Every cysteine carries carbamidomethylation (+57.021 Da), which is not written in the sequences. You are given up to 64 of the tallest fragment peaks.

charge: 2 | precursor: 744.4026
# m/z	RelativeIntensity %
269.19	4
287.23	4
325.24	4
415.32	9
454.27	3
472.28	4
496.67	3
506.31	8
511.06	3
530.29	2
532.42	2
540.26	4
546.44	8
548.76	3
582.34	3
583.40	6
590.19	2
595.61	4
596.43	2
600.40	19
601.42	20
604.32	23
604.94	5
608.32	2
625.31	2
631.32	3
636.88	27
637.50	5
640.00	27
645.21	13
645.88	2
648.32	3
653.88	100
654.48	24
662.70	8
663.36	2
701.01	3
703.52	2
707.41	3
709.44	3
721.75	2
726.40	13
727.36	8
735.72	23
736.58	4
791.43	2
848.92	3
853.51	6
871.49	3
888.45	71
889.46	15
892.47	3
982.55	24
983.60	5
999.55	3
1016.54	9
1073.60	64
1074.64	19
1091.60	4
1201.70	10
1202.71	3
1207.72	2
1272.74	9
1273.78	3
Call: SKAKGQPREPQVY
Conf.: high
PTMs: none; Molecular formula: C65H106N20O20; Error: +1.0 ppm; Share of listed intensity explained: 74%; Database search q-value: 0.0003; Cleavage: one end was not made by the enzyme; Order not shown by the fragments: P10-Q11
Assigned peaks: 653.88: b12 2+, 888.45: y7, 1073.60: y9, 636.88: y11 2+, 982.55: b9, 735.72: parent-H2O 2+, 604.32: b11 2+, 601.42: y10 2+, 600.40: b6, 1074.64: y9 iso1, 889.46: y7 iso1, 1201.70: y10, 1272.74: y11, 1016.54: y8, 415.32: b4, 506.31: y4, 853.51: b8, 583.40: b6-NH3, 983.60: b9 iso1, 287.23: b3, 269.19: b3-H2O, 472.28: b5, 1202.71: y10 iso1, 999.55: y8-NH3, 701.01: y12 2+, 454.27: b5-H2O, 582.34: b6-H2O, 1273.78: y11 iso1, 871.49: y7-NH3, 791.43: y6, 1207.72: b11

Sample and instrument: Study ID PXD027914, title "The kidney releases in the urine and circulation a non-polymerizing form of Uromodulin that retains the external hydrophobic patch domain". The specimen is from Homo sapiens. The sample: method: Orbitrap Fusion Lumos, chymotrypsin digest, CID. Enzyme: chymotrypsin. Fragmentation was done with CID. Fragment tolerance: 0.5 m/z.